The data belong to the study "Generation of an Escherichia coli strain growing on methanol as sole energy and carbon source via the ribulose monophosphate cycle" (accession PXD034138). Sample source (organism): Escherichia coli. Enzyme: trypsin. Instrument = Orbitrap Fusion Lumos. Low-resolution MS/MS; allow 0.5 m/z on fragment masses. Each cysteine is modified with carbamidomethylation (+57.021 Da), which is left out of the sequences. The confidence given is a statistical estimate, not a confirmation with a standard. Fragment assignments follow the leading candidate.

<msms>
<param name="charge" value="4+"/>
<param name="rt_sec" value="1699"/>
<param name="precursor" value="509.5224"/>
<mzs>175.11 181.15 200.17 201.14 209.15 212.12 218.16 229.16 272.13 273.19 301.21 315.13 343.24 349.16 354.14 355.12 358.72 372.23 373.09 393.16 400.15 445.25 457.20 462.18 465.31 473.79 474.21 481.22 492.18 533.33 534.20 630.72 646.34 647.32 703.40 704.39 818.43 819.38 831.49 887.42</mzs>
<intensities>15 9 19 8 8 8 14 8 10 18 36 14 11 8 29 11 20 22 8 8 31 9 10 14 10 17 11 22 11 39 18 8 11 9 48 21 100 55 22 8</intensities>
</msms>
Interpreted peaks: [(175.11, "y1+"), (358.72, "y6++"), (831.49, "y7+"), (473.79, "y8++"), (445.25, "b8++"), (372.23, "y3-H2O+"), (209.15, "b2-NH3+")]
Candidate sequences:
1) KPNPPIKNEADN[Deamidated]GLRNTR | 0.95
Monoisotopic mass: 2034.0607 Da; Precursor mass error: -0.1 ppm; Bonds covered: 5 of 17; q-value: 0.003; Species: Escherichia coli